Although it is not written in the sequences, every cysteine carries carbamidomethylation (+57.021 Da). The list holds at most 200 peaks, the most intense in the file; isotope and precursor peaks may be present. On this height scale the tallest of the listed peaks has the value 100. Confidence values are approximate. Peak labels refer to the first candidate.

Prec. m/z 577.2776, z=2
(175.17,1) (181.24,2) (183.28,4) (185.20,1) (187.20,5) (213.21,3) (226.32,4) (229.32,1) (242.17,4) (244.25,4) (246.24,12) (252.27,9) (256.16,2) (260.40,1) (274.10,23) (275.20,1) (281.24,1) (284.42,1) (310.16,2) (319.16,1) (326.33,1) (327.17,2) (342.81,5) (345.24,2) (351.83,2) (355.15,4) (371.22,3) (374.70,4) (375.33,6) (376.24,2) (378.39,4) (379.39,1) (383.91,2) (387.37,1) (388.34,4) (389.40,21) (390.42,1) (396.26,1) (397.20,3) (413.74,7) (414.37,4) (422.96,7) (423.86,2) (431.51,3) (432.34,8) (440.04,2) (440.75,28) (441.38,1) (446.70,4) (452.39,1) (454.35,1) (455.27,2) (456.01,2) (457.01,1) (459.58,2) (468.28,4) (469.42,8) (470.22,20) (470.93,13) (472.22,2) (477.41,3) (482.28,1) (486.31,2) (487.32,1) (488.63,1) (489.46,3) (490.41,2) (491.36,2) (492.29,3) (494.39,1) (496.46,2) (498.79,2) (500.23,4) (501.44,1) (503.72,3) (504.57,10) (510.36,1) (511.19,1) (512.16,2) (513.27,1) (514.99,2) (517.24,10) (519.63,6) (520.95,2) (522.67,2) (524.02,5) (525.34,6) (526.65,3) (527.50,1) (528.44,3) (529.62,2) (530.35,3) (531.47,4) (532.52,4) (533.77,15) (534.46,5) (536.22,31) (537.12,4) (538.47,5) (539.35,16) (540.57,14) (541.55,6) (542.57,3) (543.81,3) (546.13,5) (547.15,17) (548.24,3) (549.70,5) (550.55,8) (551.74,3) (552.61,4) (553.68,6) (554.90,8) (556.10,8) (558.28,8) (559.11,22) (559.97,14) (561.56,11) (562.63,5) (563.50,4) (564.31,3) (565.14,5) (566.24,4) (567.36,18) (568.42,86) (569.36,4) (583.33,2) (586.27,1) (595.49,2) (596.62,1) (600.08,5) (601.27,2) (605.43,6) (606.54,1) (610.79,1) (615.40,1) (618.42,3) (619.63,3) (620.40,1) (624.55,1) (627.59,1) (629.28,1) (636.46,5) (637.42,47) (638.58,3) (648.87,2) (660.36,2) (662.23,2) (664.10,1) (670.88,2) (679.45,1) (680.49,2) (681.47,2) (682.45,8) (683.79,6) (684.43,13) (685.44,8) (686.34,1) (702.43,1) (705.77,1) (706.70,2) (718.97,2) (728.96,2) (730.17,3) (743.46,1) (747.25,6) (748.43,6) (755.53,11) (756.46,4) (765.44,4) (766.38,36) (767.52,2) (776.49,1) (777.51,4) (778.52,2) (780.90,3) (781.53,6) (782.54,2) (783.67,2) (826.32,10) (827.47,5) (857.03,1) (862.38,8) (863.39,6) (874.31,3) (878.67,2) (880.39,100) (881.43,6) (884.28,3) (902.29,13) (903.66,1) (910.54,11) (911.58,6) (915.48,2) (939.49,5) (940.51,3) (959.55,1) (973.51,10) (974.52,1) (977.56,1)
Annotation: 181.24 y1+ +R[Label:13C(6)]; 252.27 y2+ +A; 389.40 y3+ +H; 536.22 y4+ +F; 637.42 y5+ +T; 766.38 y6+ +E; 880.39 y7+ +N; 440.75 y7++; 533.77 y8++ +W; 274.10 b2+ +SW; 517.24 b4+ +NE; 765.44 b6+ +TF; 902.29 b7+ +H; 973.51 b8+ +A; 862.38 y7-H2O+; 747.25 b6-H2O+; 246.24 a2+; 568.42 parent-H2O++; 390.42 y3+ isotope; 537.12 y4+ isotope; 638.58 y5+ isotope; 767.52 y6+ isotope; 881.43 y7+ isotope; 974.52 b8+ isotope
Peptide call: SWNETFHAR[Label:13C(6)]
Match probability: 99%
Mods: a heavy SILAC label on R9 | Elemental formula: C45[13C]6H70N16O15 | Mass error: -0.1 ppm | Cleavages seen: 8 of 8 | Source protein: ATP synthase peripheral stalk subunit d, mitochondrial (Atp5pd, Q9DCX2) | Position in protein: 33-41

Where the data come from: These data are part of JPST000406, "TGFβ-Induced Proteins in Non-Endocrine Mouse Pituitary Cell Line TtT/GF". The sample was taken from Mus musculus. Sample details: strain: TtT/GF; material: cultured cells; silac mix: vehicle (light) and TGFβ (heavy); fraction: fraction 15. Digested with trypsin. Mass spectrometer: LTQ Orbitrap. Fragment m/z values are accurate only to about 0.5.